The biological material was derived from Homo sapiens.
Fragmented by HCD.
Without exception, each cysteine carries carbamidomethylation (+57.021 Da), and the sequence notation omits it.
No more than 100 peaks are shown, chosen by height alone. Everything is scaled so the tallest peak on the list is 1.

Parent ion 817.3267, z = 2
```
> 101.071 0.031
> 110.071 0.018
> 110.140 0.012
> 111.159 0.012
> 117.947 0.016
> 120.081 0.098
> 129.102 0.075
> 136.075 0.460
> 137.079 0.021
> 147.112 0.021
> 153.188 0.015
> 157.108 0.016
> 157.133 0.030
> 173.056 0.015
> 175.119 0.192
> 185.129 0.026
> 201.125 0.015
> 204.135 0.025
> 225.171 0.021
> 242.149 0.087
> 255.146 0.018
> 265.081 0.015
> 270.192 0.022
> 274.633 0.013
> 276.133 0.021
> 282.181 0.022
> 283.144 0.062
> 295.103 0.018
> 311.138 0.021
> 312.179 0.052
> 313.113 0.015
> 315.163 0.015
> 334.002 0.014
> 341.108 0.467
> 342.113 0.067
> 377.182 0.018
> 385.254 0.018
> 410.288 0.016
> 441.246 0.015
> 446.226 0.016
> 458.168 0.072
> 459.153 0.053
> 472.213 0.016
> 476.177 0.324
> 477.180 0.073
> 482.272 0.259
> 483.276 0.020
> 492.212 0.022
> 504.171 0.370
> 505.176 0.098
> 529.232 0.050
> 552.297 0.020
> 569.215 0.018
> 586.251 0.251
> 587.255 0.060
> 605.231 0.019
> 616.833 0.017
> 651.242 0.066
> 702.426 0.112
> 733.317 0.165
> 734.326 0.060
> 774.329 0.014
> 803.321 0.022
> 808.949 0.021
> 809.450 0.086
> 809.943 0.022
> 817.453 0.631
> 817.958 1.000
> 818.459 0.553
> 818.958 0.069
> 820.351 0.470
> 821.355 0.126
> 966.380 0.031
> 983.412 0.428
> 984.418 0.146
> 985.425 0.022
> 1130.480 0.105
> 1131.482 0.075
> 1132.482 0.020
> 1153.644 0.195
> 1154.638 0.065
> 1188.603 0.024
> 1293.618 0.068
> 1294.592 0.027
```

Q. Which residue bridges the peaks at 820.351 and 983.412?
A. The match is tyrosine (Y): gap 163.061, residue mass 163.063.

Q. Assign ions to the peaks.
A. 175.119 (y1), 312.179 (y2), 472.213 (y3), 529.232 (y4), 586.251 (y5), 733.317 (y6), 820.351 (y7), 983.412 (y8), 492.212 (y8^2), 1130.480 (y9), 341.108 (b4), 504.171 (b5), 651.242 (b6), 157.108 (y1-H2O), 803.321 (y7-NH3), 966.380 (y8-NH3), 313.113 (a4), 476.177 (a5), 173.056 (internal-GD), 283.144 (internal-YF-CO), 311.138 (internal-YF), 101.071 (Imm-Q), 110.071 (Imm-H), 120.081 (Imm-F), 136.075 (Imm-Y), 137.079 (Imm-Y 13C), 342.113 (b4 13C), 477.180 (a5 13C), 505.176 (b5 13C), 587.255 (y5 13C), 734.326 (y6 13C), 821.355 (y7 13C), 984.418 (y8 13C), 985.425 (y8 13C2), 1131.482 (y9 13C), 1132.482 (y9 13C2)

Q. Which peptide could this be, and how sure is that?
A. [-17.0265]-QGGDYFYSFGGCHR
P(correct): 99%

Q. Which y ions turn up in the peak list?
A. y1, y2, y3, y4, y5, y6, y7, y8 and y9.

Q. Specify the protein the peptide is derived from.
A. Sulfiredoxin-1 (SRXN1, Q9BYN0), residues 88 to 101.

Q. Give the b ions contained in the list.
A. b4, b5 and b6.